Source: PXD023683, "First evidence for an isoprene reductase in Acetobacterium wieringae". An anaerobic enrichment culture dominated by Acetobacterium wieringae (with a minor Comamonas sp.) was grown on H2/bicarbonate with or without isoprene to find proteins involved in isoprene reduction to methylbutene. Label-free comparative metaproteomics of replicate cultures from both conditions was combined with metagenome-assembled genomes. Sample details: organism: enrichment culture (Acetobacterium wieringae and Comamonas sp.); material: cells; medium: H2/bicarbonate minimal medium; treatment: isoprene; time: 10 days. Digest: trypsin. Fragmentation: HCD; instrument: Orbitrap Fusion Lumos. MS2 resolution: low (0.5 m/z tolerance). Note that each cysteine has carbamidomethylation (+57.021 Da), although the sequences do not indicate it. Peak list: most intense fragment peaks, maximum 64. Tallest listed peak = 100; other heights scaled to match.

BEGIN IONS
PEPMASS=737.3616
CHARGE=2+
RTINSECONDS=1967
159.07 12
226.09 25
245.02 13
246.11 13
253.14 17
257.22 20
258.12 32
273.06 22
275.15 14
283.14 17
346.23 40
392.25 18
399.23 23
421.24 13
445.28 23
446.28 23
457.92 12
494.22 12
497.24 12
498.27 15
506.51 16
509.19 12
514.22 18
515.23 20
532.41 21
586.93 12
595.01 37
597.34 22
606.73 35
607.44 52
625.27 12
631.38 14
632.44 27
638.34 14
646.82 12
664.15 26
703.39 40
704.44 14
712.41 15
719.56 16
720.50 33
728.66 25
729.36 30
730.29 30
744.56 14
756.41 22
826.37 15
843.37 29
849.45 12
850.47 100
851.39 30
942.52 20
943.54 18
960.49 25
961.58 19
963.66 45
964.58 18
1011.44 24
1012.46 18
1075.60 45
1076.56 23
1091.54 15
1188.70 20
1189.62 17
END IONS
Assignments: 275.15 y2 +QK; 346.23 y3 +A; 445.28 y4 +V; 532.41 y5 +S; 631.38 y6 +V; 744.56 y7 +I; 960.49 y9 +SE; 1075.60 y10 +D; 606.73 y11^2 +H; 399.23 b3 +FNH; 514.22 b4 +D; 730.29 b6 +SE; 843.37 b7 +I; 257.22 y2-18; 258.12 y2-17; 245.02 b2-17; 497.24 b4-17; 826.37 b7-17; 1011.44 b9-18; 515.23 b9^2 or y5-17; 942.52 b8 or y9-18; 728.66 parent-18^2; 961.58 y9 M+1; 1076.56 y10 M+1
Top hit: FNHDSEIVSVAQK, 90%
Mods: none
Error: -11.7 ppm
Cleavages seen: 9 of 12
Neutral mass: 1472.709 Da
Specificity: one end was not made by the enzyme
Order not shown by the fragments: F1-N2, S5-E6, Q12-K13